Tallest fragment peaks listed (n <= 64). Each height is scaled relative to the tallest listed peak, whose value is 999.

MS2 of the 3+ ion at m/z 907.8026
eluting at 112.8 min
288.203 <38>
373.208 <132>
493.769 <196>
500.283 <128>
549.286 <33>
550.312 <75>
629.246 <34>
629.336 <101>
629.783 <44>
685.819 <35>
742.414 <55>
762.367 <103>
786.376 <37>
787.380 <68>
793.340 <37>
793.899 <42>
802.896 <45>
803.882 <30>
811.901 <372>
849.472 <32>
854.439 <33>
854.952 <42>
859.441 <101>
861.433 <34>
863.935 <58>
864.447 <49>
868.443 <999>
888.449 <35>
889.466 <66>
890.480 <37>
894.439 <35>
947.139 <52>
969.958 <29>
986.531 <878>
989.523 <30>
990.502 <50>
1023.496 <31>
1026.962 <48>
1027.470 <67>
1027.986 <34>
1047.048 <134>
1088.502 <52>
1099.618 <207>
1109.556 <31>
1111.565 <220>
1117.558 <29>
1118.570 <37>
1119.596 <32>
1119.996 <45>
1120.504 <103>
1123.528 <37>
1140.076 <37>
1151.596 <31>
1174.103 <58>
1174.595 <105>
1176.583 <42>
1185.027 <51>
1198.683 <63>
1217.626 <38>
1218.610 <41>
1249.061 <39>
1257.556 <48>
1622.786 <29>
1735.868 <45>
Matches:
1. GWEIPIHVDGASGGFVLPFLEPDLR (90%)
Molecular formula: C128H189N31O35 | Calculated mass: 2720.3962 Da | Explained intensity: 63% | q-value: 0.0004
Ion assignments: 288.203 y2 +LR | 500.283 y4 +PD | 742.414 y6 +LE | 986.531 y8 +PF | 493.769 y8^2 | 1099.618 y9 +L | 550.312 y9^2 | 1198.683 y10 +V | 762.367 b15^2 | 1622.786 b16 +V | 811.901 b16^2 | 1735.868 b17 +L | 868.443 b17^2 | 990.502 b19^2 +PF | 1047.048 b20^2 +L | 1111.565 b21^2 +E | 802.896 b16-H2O^2 | 859.441 b17-H2O^2

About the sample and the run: Chemoautotrophic acid mine drainage biofilms grown in laboratory bioreactors with (15NH4)2SO4 as nitrogen source; whole-cell protein extract digested and analysed by LC-MS/MS on an LTQ Orbitrap Velos with Orbitrap MS2. Recorded for this sample: organism: acid mine drainage microbial community; material: biofilm; time: time point 0; setting: laboratory bioreactor, 40 °C, aerobic. Protease used: trypsin. The measurements used LTQ Orbitrap Velos as the mass spectrometer and CID for fragmentation.